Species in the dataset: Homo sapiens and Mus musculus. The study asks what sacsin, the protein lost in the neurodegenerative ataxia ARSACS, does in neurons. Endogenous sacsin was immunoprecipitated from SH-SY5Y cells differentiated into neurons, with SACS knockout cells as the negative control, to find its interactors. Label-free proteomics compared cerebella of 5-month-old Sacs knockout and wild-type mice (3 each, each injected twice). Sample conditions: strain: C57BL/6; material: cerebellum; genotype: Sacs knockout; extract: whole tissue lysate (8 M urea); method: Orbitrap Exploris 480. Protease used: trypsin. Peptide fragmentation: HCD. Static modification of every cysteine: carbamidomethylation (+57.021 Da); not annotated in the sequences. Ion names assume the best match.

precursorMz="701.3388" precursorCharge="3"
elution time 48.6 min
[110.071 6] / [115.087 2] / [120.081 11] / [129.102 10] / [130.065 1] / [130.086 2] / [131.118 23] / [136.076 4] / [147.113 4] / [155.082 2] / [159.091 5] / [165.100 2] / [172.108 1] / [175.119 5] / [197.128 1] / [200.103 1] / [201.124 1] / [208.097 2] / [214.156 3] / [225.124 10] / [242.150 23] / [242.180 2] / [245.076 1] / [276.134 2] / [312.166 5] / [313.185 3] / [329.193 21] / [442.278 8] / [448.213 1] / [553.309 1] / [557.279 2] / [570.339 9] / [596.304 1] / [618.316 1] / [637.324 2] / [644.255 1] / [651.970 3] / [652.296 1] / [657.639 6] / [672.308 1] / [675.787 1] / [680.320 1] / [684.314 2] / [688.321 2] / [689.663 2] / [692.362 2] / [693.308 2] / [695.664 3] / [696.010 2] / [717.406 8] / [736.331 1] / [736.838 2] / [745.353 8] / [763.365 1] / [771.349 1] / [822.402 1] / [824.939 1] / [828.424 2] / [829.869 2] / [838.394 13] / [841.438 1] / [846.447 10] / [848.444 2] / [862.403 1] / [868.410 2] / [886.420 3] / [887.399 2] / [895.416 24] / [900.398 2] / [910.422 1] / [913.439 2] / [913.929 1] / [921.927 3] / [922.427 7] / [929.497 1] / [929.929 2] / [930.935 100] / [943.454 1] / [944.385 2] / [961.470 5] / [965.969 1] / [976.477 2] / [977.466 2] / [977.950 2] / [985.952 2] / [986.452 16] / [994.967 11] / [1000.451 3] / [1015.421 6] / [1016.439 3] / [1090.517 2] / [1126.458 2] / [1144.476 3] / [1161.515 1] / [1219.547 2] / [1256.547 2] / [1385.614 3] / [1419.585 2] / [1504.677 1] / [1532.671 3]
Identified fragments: y1 175.119; y3 329.193; y3 2+ 165.100; y4 442.278; y5 570.339; y6 717.406; y7 846.447; y8 961.470; y9 1090.517; y10 1219.547; y12 2+ 745.353; y13 2+ 838.394; y14 2+ 895.416; y15 2+ 930.935; y16 2+ 994.967; b2 242.150; b3 313.185; b10 1256.547; b11 1385.614; b11 2+ 693.308; b12 1532.671; b14 2+ 887.399; y3-NH3 312.166; y5-NH3 553.309; y7-H2O 828.424; y8-H2O 943.454; y12-NH3 2+ 736.838; y13-NH3 2+ 829.869; y14-H2O 2+ 886.420; y15-H2O 2+ 921.927; y15-NH3 2+ 922.427; y16-H2O 2+ 985.952; y16-NH3 2+ 986.452; b2-NH3 225.124; a2 214.156; a12 1504.677; precursor-NH3 3+ 695.664; internal PG 155.082; internal QA-CO 172.108; internal QA 200.103; internal ED 245.076; internal FQ 276.134; imm. F 120.081; imm. W 159.091
Match: LQANWNREEDEFQIPGR
Reliability: 0.99
Modifications: none
Elemental formula: C91H136N28O30
Precursor error: -1.5 ppm
Intensity explained: 71%
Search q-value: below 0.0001
From protein: Spartin (Spart, Q8R1X6)
Taxon: Mus musculus
Precursor neutral mass: 2100.995 Da